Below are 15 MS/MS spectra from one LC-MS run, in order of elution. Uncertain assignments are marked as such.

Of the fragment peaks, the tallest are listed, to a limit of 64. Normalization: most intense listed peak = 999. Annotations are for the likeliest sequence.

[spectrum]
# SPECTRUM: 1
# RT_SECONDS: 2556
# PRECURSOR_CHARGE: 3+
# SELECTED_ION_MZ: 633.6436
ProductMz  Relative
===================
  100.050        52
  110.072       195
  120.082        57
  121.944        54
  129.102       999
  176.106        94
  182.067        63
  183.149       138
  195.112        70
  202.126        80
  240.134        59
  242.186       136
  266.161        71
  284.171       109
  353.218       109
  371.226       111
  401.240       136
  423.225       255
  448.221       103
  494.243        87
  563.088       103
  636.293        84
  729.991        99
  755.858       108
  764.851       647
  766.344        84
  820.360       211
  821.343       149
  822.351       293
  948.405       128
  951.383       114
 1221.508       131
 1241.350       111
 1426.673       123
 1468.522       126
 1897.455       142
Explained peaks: y2 (284.171), y7 (948.405), y10 (1221.508), y13^2 (764.851), b2 (242.186), b3 (371.226), y1-H2O (129.102), y2-H2O (266.161), y14-H2O^2 (820.360), b3-H2O (353.218), internal PPIN[Deamidated] (423.225), H immonium (110.072)
Sequence: LKEPPIN[Deamidated]SAENEEYHK (0.60); else LKEPPINSAEN[Deamidated]EEYHK (0.20)
Localization is not certain.

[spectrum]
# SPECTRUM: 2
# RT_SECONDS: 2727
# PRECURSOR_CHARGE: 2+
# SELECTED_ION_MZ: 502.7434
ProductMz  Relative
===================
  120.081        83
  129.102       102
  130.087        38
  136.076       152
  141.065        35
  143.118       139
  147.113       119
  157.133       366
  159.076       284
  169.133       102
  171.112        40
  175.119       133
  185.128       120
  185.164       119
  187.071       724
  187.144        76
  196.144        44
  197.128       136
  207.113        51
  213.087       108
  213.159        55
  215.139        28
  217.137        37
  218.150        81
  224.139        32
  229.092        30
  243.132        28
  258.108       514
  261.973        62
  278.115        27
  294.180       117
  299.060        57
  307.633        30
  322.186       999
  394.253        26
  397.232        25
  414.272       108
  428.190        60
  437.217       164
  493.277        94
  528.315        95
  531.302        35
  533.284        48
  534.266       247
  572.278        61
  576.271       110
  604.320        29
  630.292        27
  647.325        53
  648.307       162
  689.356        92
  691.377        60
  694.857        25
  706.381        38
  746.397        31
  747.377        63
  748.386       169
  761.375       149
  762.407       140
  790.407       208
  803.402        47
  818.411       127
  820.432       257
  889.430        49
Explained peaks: y1 (175.119), y2 (322.186), y3 (437.217), y4 (534.266), y5 (648.307), y6 (747.377), y7 (818.411), b2 (187.071), b3 (258.108), a2 (159.076), internal AV-CO (143.118), internal AV (171.112), internal PN[Deamidated] (213.087), F immonium (120.081)
Sequence: DAAVNPN[Deamidated]FR (0.98)

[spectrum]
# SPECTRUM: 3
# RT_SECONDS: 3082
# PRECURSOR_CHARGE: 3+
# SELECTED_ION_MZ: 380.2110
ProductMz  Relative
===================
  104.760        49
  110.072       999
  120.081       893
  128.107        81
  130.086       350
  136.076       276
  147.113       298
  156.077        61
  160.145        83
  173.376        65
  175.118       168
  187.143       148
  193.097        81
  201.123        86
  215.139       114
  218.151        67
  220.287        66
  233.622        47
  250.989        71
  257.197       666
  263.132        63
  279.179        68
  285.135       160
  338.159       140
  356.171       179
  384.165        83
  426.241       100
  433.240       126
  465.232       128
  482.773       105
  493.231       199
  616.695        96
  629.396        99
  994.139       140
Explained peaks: y1 (147.113), y2 (218.151), y4 (433.240), b2 (285.135), b3 (356.171), b4 (493.231), y1-NH3 (130.086), y2-NH3 (201.123), b3-H2O (338.159), H immonium (110.072), F immonium (120.081)
Sequence: HFAHLVTNAK at M+1 (0.99)

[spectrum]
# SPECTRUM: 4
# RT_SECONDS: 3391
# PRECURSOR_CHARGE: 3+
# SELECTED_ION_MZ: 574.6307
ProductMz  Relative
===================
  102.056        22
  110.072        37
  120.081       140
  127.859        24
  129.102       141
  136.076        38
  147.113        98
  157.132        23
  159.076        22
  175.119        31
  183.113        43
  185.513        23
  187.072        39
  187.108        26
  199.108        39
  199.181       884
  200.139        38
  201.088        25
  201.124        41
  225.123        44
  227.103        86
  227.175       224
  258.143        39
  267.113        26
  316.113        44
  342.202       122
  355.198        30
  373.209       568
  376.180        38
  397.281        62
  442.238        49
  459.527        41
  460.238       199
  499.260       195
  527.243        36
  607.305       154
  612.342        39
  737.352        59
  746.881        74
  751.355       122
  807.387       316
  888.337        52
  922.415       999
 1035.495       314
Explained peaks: y1 (147.113), y3 (373.209), y3^2 (187.108), y4 (460.238), y5 (607.305), y7 (807.387), y8 (922.415), y9 (1035.495), y1-H2O (129.102), y2-H2O (258.143), y3-H2O (355.198), a2 (157.132), internal DA-CO (159.076), internal DA (187.072), internal PE-CO (199.108), internal IL-CO (199.181), internal AE (201.088), internal PE (227.103), internal IL (227.175), internal DAE (316.113), internal ILD (342.202), E immonium (102.056), F immonium (120.081), Y immonium (136.076)
Sequence: ALQPYILDAEFSPEK at M+1 (0.98)

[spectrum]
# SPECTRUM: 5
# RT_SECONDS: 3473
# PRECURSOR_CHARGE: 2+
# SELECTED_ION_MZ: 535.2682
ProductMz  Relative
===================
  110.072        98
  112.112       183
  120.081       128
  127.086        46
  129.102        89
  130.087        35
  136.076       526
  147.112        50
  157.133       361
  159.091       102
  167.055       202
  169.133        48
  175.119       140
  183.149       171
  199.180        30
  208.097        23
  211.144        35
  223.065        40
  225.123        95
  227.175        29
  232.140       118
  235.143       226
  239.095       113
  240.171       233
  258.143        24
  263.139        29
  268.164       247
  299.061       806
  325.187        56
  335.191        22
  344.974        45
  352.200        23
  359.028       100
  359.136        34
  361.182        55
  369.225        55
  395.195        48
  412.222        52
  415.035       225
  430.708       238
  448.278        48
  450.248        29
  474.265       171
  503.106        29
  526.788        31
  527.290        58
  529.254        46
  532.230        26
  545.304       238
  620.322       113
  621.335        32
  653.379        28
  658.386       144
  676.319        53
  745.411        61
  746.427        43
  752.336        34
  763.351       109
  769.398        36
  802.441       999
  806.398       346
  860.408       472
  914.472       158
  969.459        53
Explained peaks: y1 (147.112), y3 (335.191), y4 (448.278), y6 (620.322), y7 (806.398), y8 (969.459), b2 (263.139), y1-H2O (129.102), y1-NH3 (130.087), y7-NH3^2 (395.195), a2 (235.143), Y immonium (136.076), W immonium (159.091)
Sequence: VYWGDISTK at M+1 (0.80)

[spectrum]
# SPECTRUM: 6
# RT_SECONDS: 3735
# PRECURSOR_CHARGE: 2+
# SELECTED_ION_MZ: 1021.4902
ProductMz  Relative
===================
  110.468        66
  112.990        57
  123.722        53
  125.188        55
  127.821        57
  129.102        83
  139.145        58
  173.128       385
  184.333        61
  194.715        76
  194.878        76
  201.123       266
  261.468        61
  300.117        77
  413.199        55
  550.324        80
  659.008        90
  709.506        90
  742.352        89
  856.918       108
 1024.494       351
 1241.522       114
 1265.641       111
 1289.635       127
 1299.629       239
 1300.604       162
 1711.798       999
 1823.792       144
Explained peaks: y9 (1024.494), y11 (1299.629), y15 (1711.798), b2 (201.123), b7 (742.352), y1-H2O (129.102), a2 (173.128), internal PDS (300.117), internal PDSI (413.199)
Sequence: TVEPDSIFQGDVDEAYKK at M+1 (0.60)

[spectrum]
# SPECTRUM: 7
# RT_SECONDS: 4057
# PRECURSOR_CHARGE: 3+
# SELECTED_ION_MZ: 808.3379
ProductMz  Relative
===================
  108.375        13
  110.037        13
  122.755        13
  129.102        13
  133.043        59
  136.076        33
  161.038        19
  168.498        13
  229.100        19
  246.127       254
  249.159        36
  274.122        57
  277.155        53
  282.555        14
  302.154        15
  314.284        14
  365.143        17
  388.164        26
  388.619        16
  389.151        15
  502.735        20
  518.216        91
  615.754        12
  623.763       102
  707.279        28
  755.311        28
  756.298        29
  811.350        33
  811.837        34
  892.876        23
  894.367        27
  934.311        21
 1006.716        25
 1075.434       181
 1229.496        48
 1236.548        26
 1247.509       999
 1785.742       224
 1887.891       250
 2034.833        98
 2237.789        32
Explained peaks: y5 (707.279), y8^2 (518.216), y10 (1247.509), y12^2 (755.311), y13^2 (811.837), y14 (1785.742), y17^2 (1075.434), b2 (274.122), b3 (388.164), y10-H2O (1229.496), y10-NH3^2 (615.754), a1 (133.043), a2 (246.127), internal YI-CO (249.159), internal YI (277.155), internal NSY (365.143), Y immonium (136.076)
Sequence: C[Carbamidomethyl]LNSYYIFDPN[Deamidated]GRDENC[Carbamidomethyl]ER (0.40); else C[Carbamidomethyl]LN[Deamidated]SYYIFDPNGRDENC[Carbamidomethyl]ER (0.30)
Localization is not certain.

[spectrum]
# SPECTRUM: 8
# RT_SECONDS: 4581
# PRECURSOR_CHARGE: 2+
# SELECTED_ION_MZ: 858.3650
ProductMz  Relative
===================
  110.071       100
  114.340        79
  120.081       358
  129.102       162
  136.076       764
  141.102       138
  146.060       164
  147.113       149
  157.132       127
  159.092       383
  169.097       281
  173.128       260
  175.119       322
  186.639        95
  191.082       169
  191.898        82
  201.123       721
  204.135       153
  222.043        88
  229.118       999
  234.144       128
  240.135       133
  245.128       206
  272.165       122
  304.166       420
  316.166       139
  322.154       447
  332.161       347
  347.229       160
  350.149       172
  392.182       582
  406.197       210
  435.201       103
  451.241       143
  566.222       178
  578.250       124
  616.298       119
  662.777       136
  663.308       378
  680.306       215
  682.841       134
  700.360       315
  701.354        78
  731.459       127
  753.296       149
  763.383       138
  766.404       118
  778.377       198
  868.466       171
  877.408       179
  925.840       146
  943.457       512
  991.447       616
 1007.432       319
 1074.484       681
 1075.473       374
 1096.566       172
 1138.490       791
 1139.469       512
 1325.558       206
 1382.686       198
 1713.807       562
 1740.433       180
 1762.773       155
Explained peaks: y1 (175.119), y3 (435.201), y5 (663.308), y7 (877.408), y8 (991.447), y9 (1138.490), y10^2 (662.777), b2 (229.118), b3 (392.182), b4 (578.250), y9-CH4SO (1074.484), a2 (201.123), Y immonium (136.076), W immonium (159.092)
Sequence: VEYWM[Oxidation]NDVLDEMR (0.90)

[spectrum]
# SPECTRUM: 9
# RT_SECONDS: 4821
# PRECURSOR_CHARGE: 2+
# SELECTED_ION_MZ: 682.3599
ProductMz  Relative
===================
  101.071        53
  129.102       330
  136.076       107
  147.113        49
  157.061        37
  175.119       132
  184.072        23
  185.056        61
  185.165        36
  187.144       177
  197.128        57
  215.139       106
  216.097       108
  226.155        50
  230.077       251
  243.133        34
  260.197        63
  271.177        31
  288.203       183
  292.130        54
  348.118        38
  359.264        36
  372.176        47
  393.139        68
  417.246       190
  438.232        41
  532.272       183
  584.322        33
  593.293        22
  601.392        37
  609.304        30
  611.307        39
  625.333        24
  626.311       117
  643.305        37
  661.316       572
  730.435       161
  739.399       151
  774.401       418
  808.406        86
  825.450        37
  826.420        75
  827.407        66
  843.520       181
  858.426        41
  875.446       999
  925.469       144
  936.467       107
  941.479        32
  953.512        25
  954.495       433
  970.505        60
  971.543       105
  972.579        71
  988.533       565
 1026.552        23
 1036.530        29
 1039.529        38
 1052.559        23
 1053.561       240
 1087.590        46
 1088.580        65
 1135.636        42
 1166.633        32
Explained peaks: y1 (147.113), y2 (260.197), y3 (359.264), y5 (601.392), y6 (730.435), y7 (843.520), y10^2 (625.333), b2 (230.077), b3 (393.139), y1-H2O (129.102), Q immonium (101.071), Y immonium (136.076)
Sequence: NN[Deamidated]YQIEELVLK (0.85); else N[Deamidated]NYQIEELVLK (0.05)
Localization is not certain.

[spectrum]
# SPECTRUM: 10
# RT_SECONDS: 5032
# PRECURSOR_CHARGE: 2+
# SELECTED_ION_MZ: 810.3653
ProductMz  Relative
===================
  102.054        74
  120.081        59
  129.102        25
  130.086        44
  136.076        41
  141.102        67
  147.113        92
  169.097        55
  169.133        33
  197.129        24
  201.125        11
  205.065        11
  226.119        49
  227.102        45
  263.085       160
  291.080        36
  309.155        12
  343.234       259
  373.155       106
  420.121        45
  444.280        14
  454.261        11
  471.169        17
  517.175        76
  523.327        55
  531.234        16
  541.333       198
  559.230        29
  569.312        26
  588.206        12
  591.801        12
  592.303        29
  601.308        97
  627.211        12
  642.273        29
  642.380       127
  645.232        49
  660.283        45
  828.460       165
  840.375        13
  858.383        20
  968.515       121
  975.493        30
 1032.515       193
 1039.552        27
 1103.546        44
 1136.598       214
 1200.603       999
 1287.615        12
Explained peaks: y1 (147.113), y3 (343.234), y4 (444.280), y5 (541.333), y6 (642.380), y7 (828.460), y8 (975.493), y9 (1032.515), y10 (1103.546), y11 (1200.603), b2 (291.080), b3 (420.121), b4 (517.175), b5 (588.206), b6 (645.232), y1-H2O (129.102), y1-NH3 (130.086), y5-H2O (523.327), y9-CH4SO (968.515), y10-CH4SO (1039.552), y11-H2O^2 (591.801), a2 (263.085), internal PA-CO (141.102), internal PA (169.097), internal PV-CO (169.133), internal PV (197.129), internal GM[Oxidation] (205.065), internal PAG (226.119), internal EP (227.102), internal PAGM[Oxidation] (373.155), internal PAGM[Oxidation]W (559.230), internal PAGM[Oxidation]WT (660.283), E immonium (102.054), F immonium (120.081)
Sequence: C[Pyro-carbamidomethyl]FEPAGM[Oxidation]WTPTPVK (0.70)

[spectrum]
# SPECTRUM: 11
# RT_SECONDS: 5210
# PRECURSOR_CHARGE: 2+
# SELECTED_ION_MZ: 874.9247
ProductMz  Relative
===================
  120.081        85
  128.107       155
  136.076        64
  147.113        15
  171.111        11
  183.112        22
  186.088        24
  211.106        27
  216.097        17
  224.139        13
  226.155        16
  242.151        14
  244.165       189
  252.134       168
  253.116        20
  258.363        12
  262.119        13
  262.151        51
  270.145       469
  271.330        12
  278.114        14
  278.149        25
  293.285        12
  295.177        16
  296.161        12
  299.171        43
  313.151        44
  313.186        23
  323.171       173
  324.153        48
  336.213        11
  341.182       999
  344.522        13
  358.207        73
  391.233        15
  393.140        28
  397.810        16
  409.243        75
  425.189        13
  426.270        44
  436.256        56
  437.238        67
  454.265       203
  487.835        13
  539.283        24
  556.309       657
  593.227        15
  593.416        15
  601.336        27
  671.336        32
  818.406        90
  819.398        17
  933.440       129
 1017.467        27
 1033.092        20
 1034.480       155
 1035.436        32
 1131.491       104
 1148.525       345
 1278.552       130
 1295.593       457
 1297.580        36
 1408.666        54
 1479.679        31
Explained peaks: y1 (147.113), y2 (244.165), y3 (358.207), y5 (556.309), y6 (671.336), y7 (818.406), y8 (933.440), y9 (1034.480), y10 (1148.525), y11 (1295.593), y12 (1408.666), b2 (270.145), b3 (341.182), b4 (454.265), b5 (601.336), y2-H2O (226.155), y5-NH3 (539.283), y10-NH3 (1131.491), y11-NH3 (1278.552), b2-H2O (252.134), b2-NH3 (253.116), b3-H2O (323.171), b3-NH3 (324.153), b4-H2O (436.256), b4-NH3 (437.238), a1 (128.107), a2 (242.151), a3 (313.186), a4 (426.270), internal NA (186.088), internal NT (216.097), internal FN (262.119), internal NAL (299.171), internal PTN (313.151), F immonium (120.081)
Sequence: [Acetyl]-LNALFNTDFDPTNPK (0.60)

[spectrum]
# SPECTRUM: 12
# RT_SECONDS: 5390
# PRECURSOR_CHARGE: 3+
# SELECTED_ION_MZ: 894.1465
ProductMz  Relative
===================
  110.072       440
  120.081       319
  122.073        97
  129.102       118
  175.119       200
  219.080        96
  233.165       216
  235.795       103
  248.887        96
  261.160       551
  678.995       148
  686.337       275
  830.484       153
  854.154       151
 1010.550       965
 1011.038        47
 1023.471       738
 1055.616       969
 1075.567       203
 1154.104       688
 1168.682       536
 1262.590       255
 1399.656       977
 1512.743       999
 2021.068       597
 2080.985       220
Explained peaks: y8 (830.484), y10 (1055.616), y11 (1168.682), y20^2 (1010.550), y23^2 (1154.104), b2 (261.160), b10 (1023.471), b13 (1262.590), b14 (1399.656), b15 (1512.743), b20 (2021.068), b20^2 (1011.038), y1-H2O (129.102), a2 (233.165), H immonium (110.072), F immonium (120.081)
Sequence: LFLSAEPAGDPAAHILPQGILESAIK and a sodium ion in place of a proton (+21.982 Da), position not fixed by the fragments (0.40)

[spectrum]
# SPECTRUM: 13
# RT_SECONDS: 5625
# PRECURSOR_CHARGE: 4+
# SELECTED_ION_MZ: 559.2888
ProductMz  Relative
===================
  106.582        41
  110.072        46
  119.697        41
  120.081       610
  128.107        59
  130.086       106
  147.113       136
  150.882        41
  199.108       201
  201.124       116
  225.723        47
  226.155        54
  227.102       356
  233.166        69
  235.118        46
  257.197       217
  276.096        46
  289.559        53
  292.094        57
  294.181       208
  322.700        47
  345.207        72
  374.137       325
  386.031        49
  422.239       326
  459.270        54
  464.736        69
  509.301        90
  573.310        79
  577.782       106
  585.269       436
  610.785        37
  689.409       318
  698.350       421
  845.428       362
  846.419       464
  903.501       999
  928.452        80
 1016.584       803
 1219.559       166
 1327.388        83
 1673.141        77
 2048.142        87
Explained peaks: y1 (147.113), y2 (294.181), y4 (422.239), y5 (585.269), y6 (698.350), y7 (845.428), b2 (226.155), b6 (689.409), b6^2 (345.207), b8 (903.501), b9 (1016.584), y1-NH3 (130.086), y8-CH4SO (928.452), b4-NH3 (459.270), b5-NH3 (573.310), internal PE-CO (199.108), internal PE (227.102), internal PH (235.118), internal M[Dioxidation]GA (292.094), internal PEM[Oxidation] (374.137), H immonium (110.072), F immonium (120.081)
Sequence: KPHLNVVDLPEM[Oxidation]FLM[Dioxidation]GAFK (0.75); else KPHLNVVDLP[Oxidation]EMFLM[Dioxidation]GAFK (0.15)
Localization is not certain.

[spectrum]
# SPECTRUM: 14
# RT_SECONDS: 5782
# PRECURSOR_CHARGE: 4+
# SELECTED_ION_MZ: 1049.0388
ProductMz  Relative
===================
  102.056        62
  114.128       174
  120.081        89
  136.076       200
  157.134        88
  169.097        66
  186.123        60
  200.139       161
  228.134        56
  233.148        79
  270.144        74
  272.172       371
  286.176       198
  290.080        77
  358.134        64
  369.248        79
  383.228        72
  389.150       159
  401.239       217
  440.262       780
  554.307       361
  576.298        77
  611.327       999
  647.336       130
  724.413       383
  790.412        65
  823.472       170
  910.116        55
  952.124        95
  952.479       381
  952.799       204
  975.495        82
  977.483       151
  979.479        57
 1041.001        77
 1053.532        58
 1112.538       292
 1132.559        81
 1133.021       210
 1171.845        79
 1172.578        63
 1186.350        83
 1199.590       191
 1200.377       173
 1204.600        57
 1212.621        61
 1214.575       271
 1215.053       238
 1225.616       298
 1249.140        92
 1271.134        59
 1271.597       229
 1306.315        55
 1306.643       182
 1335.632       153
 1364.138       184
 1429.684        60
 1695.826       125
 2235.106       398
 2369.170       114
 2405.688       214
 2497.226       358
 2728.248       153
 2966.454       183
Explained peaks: y2 (272.172), y4 (440.262), y5 (554.307), y6 (611.327), y7 (724.413), y8 (823.472), y10 (1112.538), y11 (1225.616), y15 (1695.826), y17^2 (979.479), b19^2 (1053.532), b20 (2235.106), b21^2 (1199.590), b22 (2497.226), b22^2 (1249.140), b25^3 (952.124), internal PA (169.097), internal NL-CO (200.139), internal NL (228.134), internal C[Carbamidomethyl]E (290.080), internal NNE (358.134), E immonium (102.056), F immonium (120.081), Y immonium (136.076)
Sequence: KDQLSPAEIVNLPSHVTFEEYVNNEIIC[Carbamidomethyl]EVLGNPAPR at M+1 (0.85)

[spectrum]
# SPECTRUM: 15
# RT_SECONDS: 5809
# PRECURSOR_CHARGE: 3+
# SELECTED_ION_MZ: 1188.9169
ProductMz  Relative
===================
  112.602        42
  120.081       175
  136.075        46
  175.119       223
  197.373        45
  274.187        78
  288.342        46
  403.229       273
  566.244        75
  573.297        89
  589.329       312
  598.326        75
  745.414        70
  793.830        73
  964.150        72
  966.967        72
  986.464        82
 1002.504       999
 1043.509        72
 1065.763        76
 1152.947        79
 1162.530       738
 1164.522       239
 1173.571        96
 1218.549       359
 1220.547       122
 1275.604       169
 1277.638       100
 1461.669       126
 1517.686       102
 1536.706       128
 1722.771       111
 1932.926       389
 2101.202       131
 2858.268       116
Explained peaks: y1 (175.119), y2 (274.187), y3 (403.229), y5 (589.329), y7 (745.414), y9 (1002.504), y10 (1162.530), y11 (1275.604), y13 (1461.669), y22^2 (1173.571), b5 (573.297), b9 (986.464), b11 (1218.549), b18 (1932.926), b18^2 (966.967), b20-NH3^2 (1043.509), b27-H2O (2858.268), F immonium (120.081)
Sequence: RLSDTPANMMTPSIFAQAAVDALC[Carbamidomethyl]PC[Carbamidomethyl]GVSVEVR at M+1 (0.90)

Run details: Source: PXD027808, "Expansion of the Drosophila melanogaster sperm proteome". The sample was obtained from Drosophila melanogaster. The proteins were cleaved with trypsin. Source instrument: Q Exactive.